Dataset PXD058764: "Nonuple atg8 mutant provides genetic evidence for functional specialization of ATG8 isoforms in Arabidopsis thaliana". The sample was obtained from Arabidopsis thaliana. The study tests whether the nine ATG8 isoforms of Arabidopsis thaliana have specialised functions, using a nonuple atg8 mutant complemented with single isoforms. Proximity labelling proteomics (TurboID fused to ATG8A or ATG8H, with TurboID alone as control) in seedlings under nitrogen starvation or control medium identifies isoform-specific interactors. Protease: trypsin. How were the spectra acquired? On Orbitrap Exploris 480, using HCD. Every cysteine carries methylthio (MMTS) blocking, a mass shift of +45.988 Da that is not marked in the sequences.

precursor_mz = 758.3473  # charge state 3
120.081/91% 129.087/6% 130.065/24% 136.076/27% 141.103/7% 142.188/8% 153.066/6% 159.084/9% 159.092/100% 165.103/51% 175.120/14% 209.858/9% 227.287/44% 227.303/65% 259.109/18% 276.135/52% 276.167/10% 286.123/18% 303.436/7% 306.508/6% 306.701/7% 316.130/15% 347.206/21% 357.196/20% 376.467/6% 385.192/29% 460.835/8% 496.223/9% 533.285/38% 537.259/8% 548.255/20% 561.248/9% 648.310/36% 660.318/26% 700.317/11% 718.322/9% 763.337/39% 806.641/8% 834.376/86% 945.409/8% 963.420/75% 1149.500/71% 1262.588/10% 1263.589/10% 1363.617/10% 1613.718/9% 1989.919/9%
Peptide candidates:
1) FQPMGVYSTLWEADDWATR: very high, 99%
Modified residues: none
Calculated mass: 2272.0259 Da
Mass error: -2.6 ppm
Cleavages seen: 14 of 18
Precursor neutral mass: 2272.020 Da
Annotated peaks: 175.120 is y1+ +R, 276.167 is y2+ +T, 347.206 is y3+ +A, 533.285 is y4+ +W, 648.310 is y5+ +D, 763.337 is y6+ +D, 834.376 is y7+ +A, 963.420 is y8+ +E, 1149.500 is y9+ +W, 1262.588 is y10+ +L, 1363.617 is y11+ +T, 1613.718 is y13+ +YS, 276.135 is b2+ +FQ, 561.248 is b5+ +PMG, 660.318 is b6+ +V, 165.103 is y3-H2O++, 945.409 is y8-H2O+, 259.109 is b2-NH3+, 286.123 is int(PMG), 316.130 is int(WE), 385.192 is int(PMGV), 548.255 is int(PMGVY), 120.081 is immonium F, 136.076 is immonium Y, 159.092 is immonium W, 1263.589 is y10+ 13C